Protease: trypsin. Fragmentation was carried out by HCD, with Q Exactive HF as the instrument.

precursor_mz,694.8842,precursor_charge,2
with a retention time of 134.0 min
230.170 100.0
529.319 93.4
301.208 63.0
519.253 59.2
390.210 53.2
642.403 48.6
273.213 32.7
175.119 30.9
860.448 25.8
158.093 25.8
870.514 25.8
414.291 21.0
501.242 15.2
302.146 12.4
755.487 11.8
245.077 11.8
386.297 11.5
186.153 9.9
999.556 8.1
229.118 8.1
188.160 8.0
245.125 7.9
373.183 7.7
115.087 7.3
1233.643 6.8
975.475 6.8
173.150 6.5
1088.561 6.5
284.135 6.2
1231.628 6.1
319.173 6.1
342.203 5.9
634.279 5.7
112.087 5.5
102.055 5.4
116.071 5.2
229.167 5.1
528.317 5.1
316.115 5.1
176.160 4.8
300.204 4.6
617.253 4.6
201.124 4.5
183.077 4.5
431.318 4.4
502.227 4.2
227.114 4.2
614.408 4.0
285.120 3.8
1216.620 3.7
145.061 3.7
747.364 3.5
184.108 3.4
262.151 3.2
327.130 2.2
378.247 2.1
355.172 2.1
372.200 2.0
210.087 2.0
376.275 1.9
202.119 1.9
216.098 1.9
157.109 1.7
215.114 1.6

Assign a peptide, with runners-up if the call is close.
(+229.16)-AIDLIDEAGSR (very high)

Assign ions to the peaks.
whole tag (230.17), b3 (529.32), b1 (301.21), y5 (519.25), y4 (390.21), b4 (642.40), a1 (273.21), y1 (175.12), y8 (860.45), y1-NH3 (158.09), b6 (870.51), b2 (414.29), y5-H2O (501.24), y3-NH3 (302.15), b5 (755.49), int. DE (245.08), a2 (386.30), b7 (999.56), int. ID (229.12), y2-NH3 (245.13), y4-NH3 (373.18), y9 (975.48), y10 (1088.56), y3 (319.17), int. IDL (342.20), y6 (634.28), immonium R-NH3 (112.09), immonium E (102.06), int. DEA (316.12), y6-NH3 (617.25), int. ID-CO (201.12), y5-NH3 (502.23), a4 (614.41), int. GS (145.06), y7 (747.36), y2 (262.15), y4-H2O (372.20), int. AGS (216.10), y1-H2O (157.11)

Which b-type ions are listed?
b1, b2, b3, b4, b5, b6 and b7.